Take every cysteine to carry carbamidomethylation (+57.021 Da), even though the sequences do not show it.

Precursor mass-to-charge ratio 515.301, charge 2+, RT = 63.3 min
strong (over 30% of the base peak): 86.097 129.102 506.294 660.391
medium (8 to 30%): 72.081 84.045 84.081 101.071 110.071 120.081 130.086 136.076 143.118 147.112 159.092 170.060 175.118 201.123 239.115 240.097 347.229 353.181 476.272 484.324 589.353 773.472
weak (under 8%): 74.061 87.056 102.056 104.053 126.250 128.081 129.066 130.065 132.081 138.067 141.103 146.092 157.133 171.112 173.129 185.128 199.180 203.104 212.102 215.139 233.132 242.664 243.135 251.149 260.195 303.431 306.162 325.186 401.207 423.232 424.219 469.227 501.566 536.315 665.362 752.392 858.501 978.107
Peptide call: QQIAIESLK
Reliability: 0.99
Theoretical neutral mass: 1028.5866 Da
Bonds covered: 7 of 8
Source protein: Quaternary amine transport ATP-binding protein (BATR1942_20135, A0ABM5M468)
Residues: 147-155
Organism: Bacillus atrophaeus
Residues the ladder does not order: none
Peak labels: 86.10 [imm. L/I]; 129.10 [y1-H2O]; 506.29 [precursor-H2O++]; 660.39 [y6]; 84.08 [imm. K-NH3]; 147.11 [y1]; 240.10 [b2-NH3]; 476.27 [y4]; 84.05 [imm. E-H2O]; 130.09 [y1-NH3]; 353.18 [b3-NH3]; 201.12 [internal-SL]; 589.35 [y5]; 773.47 [y7]; 239.12 [b2-H2O]; 347.23 [y3]; 101.07 [a1]; 215.14 [internal-IE-CO]; 260.20 [y2]; 665.36 [b6-H2O]; 102.06 [imm. E]; 424.22 [b4-NH3]; 752.39 [b7-H2O]; 157.13 [internal-IA-CO]; 423.23 [b4-H2O]; 173.13 [internal-SL-CO]; 185.13 [internal-IA]; 536.32 [b5-H2O]; 243.14 [internal-IE]

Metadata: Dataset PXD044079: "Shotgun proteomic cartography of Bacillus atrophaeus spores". Origin (species): Bacillus atrophaeus ATCC 9372. Sample conditions: strain: ATCC 9372; material: spores; extract: SDS-PAGE single band, trypsin digest. Proteins were cut into peptides with trypsin. Data acquired on Q Exactive HF.